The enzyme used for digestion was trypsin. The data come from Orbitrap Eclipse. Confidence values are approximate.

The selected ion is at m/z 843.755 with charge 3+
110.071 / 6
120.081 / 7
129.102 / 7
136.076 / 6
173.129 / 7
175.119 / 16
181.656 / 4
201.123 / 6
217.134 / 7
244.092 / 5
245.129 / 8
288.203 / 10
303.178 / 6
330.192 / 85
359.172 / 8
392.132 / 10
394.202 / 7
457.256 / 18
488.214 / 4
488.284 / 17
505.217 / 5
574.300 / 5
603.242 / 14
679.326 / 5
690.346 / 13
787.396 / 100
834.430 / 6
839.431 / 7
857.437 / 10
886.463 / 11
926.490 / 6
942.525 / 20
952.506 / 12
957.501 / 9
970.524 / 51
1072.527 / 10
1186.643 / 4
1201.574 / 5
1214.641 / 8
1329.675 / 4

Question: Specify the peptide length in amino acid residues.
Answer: 22 residues long.

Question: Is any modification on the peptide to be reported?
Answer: No modification to report.

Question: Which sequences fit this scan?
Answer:
1. EELDRLTLPFNEDAVPSDAELR (99%)

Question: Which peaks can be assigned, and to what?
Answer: y1+ (175.119); y2+ (288.203); y4+ (488.284); y6+ (690.346); y7+ (787.396); y7++ (394.202); y8+ (886.463); y9+ (957.501); y10+ (1072.527); y11+ (1201.574); b7+ (857.437); b8+ (970.524); b10+ (1214.641); b7-H2O+ (839.431); b8-H2O+ (952.506); a8+ (942.525); a10+ (1186.643); internal PF-CO (217.134); internal NE (244.092); internal PF (245.129); internal PFN (359.172); internal PFNE (488.214); internal PFNED (603.242); F immonium (120.081)

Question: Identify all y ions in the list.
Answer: y1, y2, y4, y6, y7, y8, y9, y10 and y11.

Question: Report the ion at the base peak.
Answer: Peak at m/z 787.396, assigned y7+: the last 7 residues (PSDAELR), charge 1+.

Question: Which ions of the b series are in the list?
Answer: b7, b8 and b10.